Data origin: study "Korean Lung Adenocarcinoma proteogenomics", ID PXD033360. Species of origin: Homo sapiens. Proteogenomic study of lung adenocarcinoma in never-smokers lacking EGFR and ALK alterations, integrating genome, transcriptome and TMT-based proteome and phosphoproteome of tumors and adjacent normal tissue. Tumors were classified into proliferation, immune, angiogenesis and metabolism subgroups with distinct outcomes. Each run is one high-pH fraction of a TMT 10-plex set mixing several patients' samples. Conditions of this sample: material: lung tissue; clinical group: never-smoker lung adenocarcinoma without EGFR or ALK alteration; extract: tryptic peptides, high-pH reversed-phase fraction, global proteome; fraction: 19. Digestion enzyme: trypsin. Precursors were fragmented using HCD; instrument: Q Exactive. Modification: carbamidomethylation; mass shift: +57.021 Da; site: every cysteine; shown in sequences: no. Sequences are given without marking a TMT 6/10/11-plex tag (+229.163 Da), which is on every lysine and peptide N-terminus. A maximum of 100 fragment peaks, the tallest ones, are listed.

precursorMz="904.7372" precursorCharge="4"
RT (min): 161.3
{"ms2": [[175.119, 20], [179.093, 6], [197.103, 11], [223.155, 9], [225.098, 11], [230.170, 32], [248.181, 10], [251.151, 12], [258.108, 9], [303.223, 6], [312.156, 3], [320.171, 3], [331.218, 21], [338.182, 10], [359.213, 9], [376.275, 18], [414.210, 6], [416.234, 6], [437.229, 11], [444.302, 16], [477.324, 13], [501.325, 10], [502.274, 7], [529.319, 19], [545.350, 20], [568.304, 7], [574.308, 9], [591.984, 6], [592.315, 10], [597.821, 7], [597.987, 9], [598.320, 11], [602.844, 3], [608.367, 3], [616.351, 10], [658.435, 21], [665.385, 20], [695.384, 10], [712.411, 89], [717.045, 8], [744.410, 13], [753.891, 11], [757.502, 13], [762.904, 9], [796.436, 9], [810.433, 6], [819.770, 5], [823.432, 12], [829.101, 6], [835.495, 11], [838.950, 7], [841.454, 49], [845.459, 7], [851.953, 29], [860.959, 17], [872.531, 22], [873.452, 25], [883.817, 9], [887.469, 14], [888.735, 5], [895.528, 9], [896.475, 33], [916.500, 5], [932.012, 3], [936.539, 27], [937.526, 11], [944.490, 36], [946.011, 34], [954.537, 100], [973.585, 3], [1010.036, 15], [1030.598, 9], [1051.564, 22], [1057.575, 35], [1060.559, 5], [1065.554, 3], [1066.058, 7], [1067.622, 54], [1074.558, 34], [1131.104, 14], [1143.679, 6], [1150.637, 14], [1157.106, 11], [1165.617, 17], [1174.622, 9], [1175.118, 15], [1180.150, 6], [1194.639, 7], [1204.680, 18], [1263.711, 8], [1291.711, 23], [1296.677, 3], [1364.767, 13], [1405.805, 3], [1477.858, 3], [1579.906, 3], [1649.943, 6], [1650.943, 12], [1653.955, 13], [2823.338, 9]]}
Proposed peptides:
* EGISQEALHTQM[Oxidation]LTAVQEISHLIEPLANAAR (fairly high)
Mods: oxidation on M12
Molecular formula: C153[13C]4H260N43[15N]O51S
Mass error: +7.4 ppm
Explained intensity: 47%
Bond coverage: 18 of 30
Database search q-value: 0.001
Precursor neutral mass: 3614.920 Da
Peak annotations: y1 175.119, int. SH-CO 197.103, int. LH-CO 223.155, int. SH 225.098, tag ion 230.170, int. LH 251.151, int. QE 258.108, int. ISH-H2O 320.171, a1 331.218, int. ISH 338.182, b1 359.213, y4-NH3 414.210, b2 416.234, a3 501.325, y5 502.274, b3 529.319, b9²⁺ 597.821, y11²⁺ 602.844, b4 616.351, y7-NH3 695.384, y7 712.411, b5 744.410, y8 841.454, a6 845.459, b6 873.452, parent-CH4SO⁴⁺ 888.735, y17²⁺ 916.500, b7 944.490, y9 954.537, b8 1057.575, y10 1067.622, b9 1194.639, y11 1204.680, y12 1291.711